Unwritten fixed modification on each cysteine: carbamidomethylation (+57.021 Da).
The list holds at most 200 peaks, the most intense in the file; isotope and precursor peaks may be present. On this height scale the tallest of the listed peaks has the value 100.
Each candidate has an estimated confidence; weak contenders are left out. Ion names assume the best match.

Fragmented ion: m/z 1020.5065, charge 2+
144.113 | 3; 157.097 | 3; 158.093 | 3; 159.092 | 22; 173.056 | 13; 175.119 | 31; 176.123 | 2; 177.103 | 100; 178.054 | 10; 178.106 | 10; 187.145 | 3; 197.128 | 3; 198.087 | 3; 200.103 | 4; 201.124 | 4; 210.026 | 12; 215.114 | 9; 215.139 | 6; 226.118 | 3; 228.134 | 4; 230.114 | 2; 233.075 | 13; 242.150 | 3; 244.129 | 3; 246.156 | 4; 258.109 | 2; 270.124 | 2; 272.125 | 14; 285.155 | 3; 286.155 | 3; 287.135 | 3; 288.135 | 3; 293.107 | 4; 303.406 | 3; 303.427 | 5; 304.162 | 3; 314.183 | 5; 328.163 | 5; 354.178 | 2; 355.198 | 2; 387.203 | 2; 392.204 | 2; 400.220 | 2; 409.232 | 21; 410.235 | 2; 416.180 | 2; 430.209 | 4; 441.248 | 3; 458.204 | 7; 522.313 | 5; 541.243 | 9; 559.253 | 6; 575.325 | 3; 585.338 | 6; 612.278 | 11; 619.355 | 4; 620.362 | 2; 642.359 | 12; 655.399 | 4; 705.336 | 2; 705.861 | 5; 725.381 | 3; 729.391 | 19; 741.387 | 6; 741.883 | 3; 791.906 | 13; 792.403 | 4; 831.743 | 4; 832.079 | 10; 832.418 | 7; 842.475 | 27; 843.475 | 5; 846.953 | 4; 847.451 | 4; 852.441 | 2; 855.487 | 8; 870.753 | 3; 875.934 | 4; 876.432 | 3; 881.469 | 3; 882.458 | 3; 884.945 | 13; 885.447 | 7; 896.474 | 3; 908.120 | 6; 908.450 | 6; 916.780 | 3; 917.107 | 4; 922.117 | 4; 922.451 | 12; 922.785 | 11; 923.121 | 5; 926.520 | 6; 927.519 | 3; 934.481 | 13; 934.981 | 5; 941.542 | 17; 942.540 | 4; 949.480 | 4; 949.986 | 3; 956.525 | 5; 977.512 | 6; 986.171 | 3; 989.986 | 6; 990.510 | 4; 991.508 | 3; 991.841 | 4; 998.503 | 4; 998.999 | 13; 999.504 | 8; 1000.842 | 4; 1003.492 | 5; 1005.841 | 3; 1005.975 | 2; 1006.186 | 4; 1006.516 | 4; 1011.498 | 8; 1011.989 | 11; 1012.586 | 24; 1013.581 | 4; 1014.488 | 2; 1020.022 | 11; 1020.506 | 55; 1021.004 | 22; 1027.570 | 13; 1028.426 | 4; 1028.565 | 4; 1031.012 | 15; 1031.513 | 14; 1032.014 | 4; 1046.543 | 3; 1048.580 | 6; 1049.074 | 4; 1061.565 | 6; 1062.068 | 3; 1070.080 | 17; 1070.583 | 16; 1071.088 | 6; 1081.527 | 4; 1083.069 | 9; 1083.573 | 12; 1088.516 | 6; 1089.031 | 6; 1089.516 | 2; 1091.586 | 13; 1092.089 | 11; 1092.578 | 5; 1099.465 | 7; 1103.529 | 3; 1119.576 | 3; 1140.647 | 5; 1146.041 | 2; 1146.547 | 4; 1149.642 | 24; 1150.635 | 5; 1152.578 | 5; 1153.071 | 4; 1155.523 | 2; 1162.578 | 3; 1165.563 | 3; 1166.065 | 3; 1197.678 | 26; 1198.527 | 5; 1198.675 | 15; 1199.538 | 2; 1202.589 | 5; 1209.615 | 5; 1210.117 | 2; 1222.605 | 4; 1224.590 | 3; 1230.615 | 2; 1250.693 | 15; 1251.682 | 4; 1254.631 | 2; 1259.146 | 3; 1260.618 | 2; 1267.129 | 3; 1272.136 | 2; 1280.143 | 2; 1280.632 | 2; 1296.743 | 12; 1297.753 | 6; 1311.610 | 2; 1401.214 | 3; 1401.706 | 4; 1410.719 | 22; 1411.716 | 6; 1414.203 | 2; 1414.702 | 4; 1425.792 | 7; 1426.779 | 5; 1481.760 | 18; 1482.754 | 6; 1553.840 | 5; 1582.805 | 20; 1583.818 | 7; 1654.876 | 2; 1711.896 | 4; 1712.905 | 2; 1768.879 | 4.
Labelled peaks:
m/z 175.12: y1
m/z 304.16: y2
m/z 585.34: y5
m/z 642.36: y6
m/z 729.39: y7
m/z 842.48: y8
m/z 941.54: y9
m/z 1012.59: y10
m/z 1149.64: y11
m/z 575.33: y11++
m/z 1250.69: y12
m/z 1410.72: y13
m/z 705.86: y13++
m/z 1481.76: y14
m/z 741.39: y14++
m/z 1582.81: y15
m/z 791.91: y15++
m/z 1768.88: y16
m/z 884.95: y16++
m/z 934.48: y17++
m/z 173.06: b1
m/z 272.13: b2
m/z 458.20: b3
m/z 559.25: b4
m/z 1028.43: b8
m/z 1099.47: b9
m/z 1198.53: b10
m/z 1311.61: b11
m/z 158.09: y1-NH3
m/z 286.16: y2-H2O
m/z 287.14: y2-NH3
m/z 400.22: y3-NH3
m/z 875.93: y16-H2O++
m/z 541.24: b4-H2O
m/z 612.28: b5-H2O
m/z 244.13: a2
m/z 430.21: a3
m/z 1011.50: prec-H2O++
m/z 1011.99: prec-NH3++
m/z 1020.51: prec++
m/z 201.12: int(LS)
m/z 226.12: int(GPA)
m/z 270.12: int(WT-H2O)
m/z 288.14: int(WT)
m/z 355.20: int(LSGP)
m/z 387.20: int(VWT)
m/z 159.09: imm. W
m/z 176.12: y1 isotope
m/z 741.88: y14++ isotope
m/z 792.40: y15++ isotope
m/z 843.48: y8 isotope
m/z 876.43: y16-H2O++ isotope
m/z 885.45: y16++ isotope
m/z 934.98: y17++ isotope
m/z 942.54: y9 isotope
m/z 1013.58: y10 isotope
m/z 1021.00: prec++ isotope
m/z 1199.54: b10 isotope
m/z 1411.72: y13 isotope
m/z 1482.75: y14 isotope
m/z 1583.82: y15 isotope
Proposed peptide: [Carbamyl]-EVWTACTHAVLSGPALER 0.90
Mods: carbamylation on the N-terminus | Precursor error: +4.4 ppm | Backbone bonds with an ion: 15 of 17 | Protein match: Ribose-phosphate pyrophosphokinase (prsA, A0A0S4KSE2) | Residues: 242-259 | Observed mass: 2038.998 Da

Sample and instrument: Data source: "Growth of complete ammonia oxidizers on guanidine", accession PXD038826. Sample species: Candidatus Nitrospira inopinata. The proteins were cleaved with trypsin. Instrument and fragmentation method: Q Exactive HF, HCD.